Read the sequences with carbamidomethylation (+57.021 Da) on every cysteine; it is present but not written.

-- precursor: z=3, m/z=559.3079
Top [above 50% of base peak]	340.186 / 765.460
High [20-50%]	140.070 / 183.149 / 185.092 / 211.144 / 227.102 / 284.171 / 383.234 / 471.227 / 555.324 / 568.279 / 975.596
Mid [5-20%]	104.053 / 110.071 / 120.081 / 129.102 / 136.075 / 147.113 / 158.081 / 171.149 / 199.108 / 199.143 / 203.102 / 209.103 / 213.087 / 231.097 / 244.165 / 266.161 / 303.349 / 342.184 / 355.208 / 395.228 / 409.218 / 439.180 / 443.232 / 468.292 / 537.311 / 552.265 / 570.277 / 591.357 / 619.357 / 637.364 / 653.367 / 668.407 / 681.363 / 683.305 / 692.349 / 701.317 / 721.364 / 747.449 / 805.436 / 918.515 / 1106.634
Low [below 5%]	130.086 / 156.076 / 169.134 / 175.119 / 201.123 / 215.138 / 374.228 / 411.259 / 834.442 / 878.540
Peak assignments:
104.053,imm M
110.071,imm H
129.102,y1-H2O
130.086,y1-NH3
147.113,y1
183.149,PL-CO internal
199.108,TP internal
201.123,IS internal
203.102,a2
209.103,AH internal
211.144,PL internal
213.087,b2-H2O
227.102,PE internal
231.097,b2
266.161,y2-H2O
284.171,y2
340.186,PEL internal
342.184,LMP internal
355.208,y3
374.228,y7-H2O^2
383.234,y7^2
409.218,SLAH internal
411.259,LPIS internal
439.180,b4-H2O
468.292,y4
471.227,PELM internal
537.311,y5-H2O
552.265,b5-H2O
555.324,y5
568.279,PELMP internal
570.277,b5
619.357,PISLAH internal
668.407,y6
681.363,PELMPL internal
683.305,b6-H2O
701.317,b6
747.449,y7-H2O
765.460,y7
878.540,y8
975.596,y9
1106.634,y10
Possible identities:
* ETPELMPLPISLAHK | 0.99
Intensity explained: 78%
Cleavages seen: 11 of 14
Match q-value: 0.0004
Measured neutral mass: 1674.902 Da

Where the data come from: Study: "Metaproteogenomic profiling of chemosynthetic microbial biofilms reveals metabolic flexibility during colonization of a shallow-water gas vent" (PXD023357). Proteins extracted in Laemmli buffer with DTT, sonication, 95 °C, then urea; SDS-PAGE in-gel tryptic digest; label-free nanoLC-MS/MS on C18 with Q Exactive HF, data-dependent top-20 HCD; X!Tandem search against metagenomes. Recorded for this sample: organism: microbial mat metagenome (Epsilon- and Gammaproteobacteria); material: filamentous microbial biofilm; setting: shallow-water marine gas vent, about 3 m depth; extract: total protein, Laemmli buffer and urea, in-gel trypsin digest; method: label-free nanoLC-MS/MS, C18, Q Exactive HF, data-dependent acquisition. The enzyme used for digestion was trypsin.